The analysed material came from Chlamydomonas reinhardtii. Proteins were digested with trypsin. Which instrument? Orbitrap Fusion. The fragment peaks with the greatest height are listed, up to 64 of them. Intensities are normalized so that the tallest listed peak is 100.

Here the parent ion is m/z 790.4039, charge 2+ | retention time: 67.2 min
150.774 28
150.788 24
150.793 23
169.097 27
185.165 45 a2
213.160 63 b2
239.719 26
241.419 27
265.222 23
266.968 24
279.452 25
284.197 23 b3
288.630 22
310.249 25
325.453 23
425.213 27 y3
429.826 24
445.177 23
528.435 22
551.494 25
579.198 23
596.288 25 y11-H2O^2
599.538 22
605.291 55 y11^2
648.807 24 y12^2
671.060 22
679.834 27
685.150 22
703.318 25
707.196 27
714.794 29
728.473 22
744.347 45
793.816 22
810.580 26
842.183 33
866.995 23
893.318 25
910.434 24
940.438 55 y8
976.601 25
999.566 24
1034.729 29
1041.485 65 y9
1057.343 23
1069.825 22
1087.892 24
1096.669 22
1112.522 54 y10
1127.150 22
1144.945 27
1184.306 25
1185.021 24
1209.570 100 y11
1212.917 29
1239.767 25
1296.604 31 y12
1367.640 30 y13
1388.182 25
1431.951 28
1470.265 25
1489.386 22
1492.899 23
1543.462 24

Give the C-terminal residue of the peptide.
R, that is, arginine.

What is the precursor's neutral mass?
M = (m/z − 1.00728) × 2 = 1578.793 Da.

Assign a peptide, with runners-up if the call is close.
#1 VLASPATATDLDYSR (very strong)

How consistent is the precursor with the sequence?
Theoretical m/z 790.4018; mass error +2.7 ppm.

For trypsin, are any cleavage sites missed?
No.

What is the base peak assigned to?
The annotation at m/z 1209.570 is y11, which stands for the last 11 residues (PATATDLDYSR), charge 1+.